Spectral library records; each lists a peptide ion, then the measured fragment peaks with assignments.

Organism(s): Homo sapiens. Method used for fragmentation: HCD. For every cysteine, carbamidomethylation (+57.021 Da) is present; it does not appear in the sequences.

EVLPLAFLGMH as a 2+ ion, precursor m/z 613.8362
102.055 7 a1
110.072 16 immonium H
120.081 15 immonium F
136.076 1
137.117 2
138.091 2
155.128 2
156.077 52 y1
156.102 4
157.133 1
175.119 1
183.113 15
183.149 47 internal LP-CO
187.108 4
201.124 100 a2
211.108 19 b2-H2O
211.144 29 internal LP
215.103 1
219.174 2
227.177 1
229.118 93 b2
233.164 5
282.181 22 internal PLA
287.117 9 y2
296.196 1
318.181 4 internal FLG
323.218 6
324.192 4 b3-H2O
324.228 1 internal LPL
332.198 2 internal LAF
342.200 5 b3
344.139 28 y3
389.218 4 internal AFLG
395.265 2 internal LPLA
401.254 5
421.242 5 b4-H2O
429.248 9 internal PLAF
443.237 40 y8²⁺
443.681 2
452.288 1
457.223 21 y4
499.777 4 y9²⁺
500.280 4 y9²⁺ iso1
514.339 5
520.258 2
542.333 5 internal PLAFL
571.359 3
583.327 1
584.339 1
599.357 12 internal PLAFLG
604.290 17 y5
647.359 1
654.398 8
675.329 39 y6
702.396 2
730.398 7
753.476 1
788.413 16 y7
790.409 2
867.452 4
868.442 2
885.465 57 y8
998.538 4
999.535 6
Posterior probability: 0.99